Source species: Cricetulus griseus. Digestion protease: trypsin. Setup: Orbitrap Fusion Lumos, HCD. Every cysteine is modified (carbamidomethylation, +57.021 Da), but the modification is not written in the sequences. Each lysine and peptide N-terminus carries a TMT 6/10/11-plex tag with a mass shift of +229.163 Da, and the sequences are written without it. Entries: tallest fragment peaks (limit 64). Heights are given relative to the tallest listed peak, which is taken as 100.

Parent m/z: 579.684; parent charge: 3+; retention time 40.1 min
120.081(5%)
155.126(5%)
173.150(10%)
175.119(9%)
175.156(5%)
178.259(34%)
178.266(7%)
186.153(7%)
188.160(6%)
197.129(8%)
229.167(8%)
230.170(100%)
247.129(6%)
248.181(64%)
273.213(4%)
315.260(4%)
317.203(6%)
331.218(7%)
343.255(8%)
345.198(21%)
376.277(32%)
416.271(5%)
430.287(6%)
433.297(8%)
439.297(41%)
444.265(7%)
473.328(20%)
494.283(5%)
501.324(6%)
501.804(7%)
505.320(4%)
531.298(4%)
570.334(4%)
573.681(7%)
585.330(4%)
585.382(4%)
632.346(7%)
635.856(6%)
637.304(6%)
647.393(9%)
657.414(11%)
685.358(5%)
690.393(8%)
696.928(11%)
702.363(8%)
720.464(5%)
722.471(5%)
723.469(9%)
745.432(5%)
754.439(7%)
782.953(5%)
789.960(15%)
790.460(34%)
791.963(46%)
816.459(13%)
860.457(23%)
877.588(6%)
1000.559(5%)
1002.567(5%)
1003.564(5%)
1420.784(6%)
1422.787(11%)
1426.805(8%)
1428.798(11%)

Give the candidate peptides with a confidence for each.
- DVSTLN[Deamidated]SGKK (98%)

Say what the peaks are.
230.17 intact tag | 317.20 a1 | 345.20 b1 | 376.28 y1 | 416.27 a2 | 439.30 y4²⁺ | 444.27 b2 | 531.30 b3 | 573.68 precursor-H2O³⁺ | 632.35 b4 | 647.39 y8²⁺ | 696.93 y9²⁺ | 745.43 b5 | 860.46 b6 | 877.59 y4

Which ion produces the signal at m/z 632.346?
m/z 632.346, ion b4, the first 4 residues (DVST), charge 1+.